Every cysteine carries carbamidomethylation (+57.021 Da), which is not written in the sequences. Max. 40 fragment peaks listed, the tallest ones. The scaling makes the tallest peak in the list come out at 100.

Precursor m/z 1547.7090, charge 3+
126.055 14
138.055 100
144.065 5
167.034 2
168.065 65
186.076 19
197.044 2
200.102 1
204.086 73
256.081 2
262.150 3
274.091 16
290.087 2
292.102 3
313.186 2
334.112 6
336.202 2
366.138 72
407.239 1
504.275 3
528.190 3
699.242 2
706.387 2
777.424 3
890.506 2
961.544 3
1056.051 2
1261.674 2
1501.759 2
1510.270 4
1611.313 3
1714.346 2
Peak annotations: no assignments
Possible identities: no peptide assigned
Observed mass: 4640.105 Da

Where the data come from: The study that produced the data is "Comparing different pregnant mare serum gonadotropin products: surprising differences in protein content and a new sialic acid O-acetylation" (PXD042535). The sample was taken from Equus caballus. Sample conditions: material: pregnant mare serum gonadotropin product; product: company D. The protein sample was treated with trypsin for digestion. Mass spectrometer: Q Exactive.